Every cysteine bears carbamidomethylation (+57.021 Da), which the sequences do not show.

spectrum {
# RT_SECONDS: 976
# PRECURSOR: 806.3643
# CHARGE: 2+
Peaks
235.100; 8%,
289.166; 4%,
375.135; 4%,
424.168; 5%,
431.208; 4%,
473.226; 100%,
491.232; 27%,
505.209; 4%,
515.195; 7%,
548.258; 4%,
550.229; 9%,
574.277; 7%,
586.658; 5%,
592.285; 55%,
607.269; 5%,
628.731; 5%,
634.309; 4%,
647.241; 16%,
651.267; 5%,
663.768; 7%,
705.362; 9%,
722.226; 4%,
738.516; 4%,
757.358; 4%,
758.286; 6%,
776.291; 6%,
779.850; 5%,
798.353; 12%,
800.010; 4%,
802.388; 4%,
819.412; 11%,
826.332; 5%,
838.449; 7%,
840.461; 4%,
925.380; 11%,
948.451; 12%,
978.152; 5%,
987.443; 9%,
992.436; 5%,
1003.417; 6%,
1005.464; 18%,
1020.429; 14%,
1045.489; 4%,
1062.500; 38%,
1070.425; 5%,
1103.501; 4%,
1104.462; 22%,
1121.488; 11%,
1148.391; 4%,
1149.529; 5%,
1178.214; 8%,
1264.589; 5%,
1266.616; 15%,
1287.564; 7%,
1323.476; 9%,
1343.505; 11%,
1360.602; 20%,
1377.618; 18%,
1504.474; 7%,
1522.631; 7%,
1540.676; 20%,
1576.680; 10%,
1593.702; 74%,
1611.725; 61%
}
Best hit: AYNNSGGENITW(ox)NR
Confidence: 90%
Could also be: none found
Modified residues: oxidation on W12; Elemental formula: C67H98N22O25; Calculated monoisotopic mass: 1610.7073 Da; Precursor mass error: +4.2 ppm; Matched intensity: 61%; Bonds covered: 11 of 13; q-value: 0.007; Protein: SusC-like TonB-dependent receptor (Fjoh_0403, A5FMY7); Position in protein: 458-471; Observed mass: 1610.714 Da; Order not shown by the fragments: N13-R14
Annotation: y2 = 289.166 | y3 = 491.232 | y4 = 592.285 | y5 = 705.362 | y6 = 819.412 | y7 = 948.451 | y8 = 1005.464 | y9 = 1062.500 | y10 = 1149.529 | y12 = 1377.618 | y13 = 1540.676 | b5 = 550.229 | b10 = 1020.429 | b11 = 1121.488 | y3-H2O = 473.226 | y4-H2O = 574.277 | y6-NH3 = 802.388 | y9-NH3 = 1045.489 | y12-NH3 = 1360.602 | b7-NH3 = 647.241 | b8-NH3 = 776.291 | b10-NH3 = 1003.417 | b11-NH3 = 1104.462 | parent = 1611.725

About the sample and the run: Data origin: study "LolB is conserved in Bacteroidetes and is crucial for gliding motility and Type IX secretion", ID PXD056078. This sample is of Flavobacterium johnsoniae origin. The protein sample was treated with trypsin for digestion. MS/MS acquired on timsTOF Pro.